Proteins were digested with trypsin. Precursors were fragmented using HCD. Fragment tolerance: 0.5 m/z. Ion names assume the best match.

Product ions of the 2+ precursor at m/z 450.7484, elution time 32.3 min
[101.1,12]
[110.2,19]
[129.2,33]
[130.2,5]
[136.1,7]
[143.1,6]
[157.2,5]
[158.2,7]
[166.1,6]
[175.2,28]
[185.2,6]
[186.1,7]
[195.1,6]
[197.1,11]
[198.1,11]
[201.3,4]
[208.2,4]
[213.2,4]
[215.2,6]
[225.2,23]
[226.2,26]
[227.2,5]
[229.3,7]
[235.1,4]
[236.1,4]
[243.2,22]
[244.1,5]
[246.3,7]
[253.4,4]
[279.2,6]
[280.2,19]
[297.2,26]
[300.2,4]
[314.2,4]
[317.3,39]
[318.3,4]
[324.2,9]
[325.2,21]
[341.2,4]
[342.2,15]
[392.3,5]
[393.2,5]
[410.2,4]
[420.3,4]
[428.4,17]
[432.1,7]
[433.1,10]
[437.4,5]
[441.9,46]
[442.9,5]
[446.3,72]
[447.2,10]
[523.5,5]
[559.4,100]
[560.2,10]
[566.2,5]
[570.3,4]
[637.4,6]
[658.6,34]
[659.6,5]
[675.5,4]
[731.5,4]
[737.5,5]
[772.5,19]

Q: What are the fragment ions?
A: 559.4 y5 | 446.3 y4 | 441.9 parent-H2O++ | 317.3 y3 | 658.6 y6 | 175.2 y1 | 226.2 b2-NH3 | 225.2 b2-H2O | 243.2 b2 | 325.2 b3-NH3 | 772.5 y7 | 280.2 y5++ | 428.4 y4-H2O | 342.2 b3 | 101.1 a1 | 447.2 y4 iso1 | 324.2 b3-H2O | 158.2 y1-NH3 | 246.3 y2 | 229.3 y2-NH3 | 215.2 a2 | 637.4 b6-H2O | 157.2 y1-H2O | 659.6 y6 iso1 | 437.4 b4-H2O | 300.2 y3-NH3 | 314.2 a3

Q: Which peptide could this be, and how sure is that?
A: QNVLEAAR (0.99)

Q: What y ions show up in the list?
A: y1, y2, y3, y4, y5, y6 and y7.

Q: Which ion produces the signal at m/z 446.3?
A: That's y4 at m/z 446.3, in other words the last 4 residues (EAAR), charge 1+.